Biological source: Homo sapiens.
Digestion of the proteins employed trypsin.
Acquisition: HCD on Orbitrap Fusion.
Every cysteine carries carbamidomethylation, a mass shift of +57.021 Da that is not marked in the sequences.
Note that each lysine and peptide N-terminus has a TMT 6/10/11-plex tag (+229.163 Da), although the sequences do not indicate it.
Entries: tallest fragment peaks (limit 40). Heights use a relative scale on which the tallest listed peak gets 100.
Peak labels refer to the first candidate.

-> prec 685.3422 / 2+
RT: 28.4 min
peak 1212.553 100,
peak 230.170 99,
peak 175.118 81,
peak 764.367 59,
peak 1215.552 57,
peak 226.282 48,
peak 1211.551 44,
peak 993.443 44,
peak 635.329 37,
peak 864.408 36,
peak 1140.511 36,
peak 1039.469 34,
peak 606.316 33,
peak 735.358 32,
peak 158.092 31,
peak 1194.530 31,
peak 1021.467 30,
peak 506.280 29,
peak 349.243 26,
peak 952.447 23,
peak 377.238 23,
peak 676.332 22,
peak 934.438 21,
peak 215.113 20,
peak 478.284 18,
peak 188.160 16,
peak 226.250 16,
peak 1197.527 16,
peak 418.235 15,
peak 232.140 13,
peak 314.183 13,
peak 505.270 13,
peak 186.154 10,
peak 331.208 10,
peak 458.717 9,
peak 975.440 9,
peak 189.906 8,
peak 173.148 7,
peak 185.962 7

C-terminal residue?
R (arginine).

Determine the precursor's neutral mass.
In daltons, 1368.670, from (m/z − 1.00728) × 2.

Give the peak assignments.
158.092 y1-NH3
175.118 y1
215.113 y2-NH3
230.170 whole tag
232.140 y2
314.183 y3-NH3
331.208 y3
349.243 a1
377.238 b1
418.235 y4
478.284 a2
505.270 y5
506.280 b2
606.316 y6
635.329 b3
676.332 precursor-H2O(2+)
735.358 y7
764.367 b4
864.408 y8
934.438 b6-H2O
952.447 b6
975.440 y9-H2O
993.443 y9
1021.467 b7-H2O
1039.469 b7

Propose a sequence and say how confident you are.
1. FEEETSSVGR, confident

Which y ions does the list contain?
y1, y2, y3, y4, y5, y6, y7, y8 and y9.

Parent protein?
5-azacytidine-induced protein 2 (AZI2, Q9H6S1), residues 77 to 86.

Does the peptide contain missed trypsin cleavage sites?
No.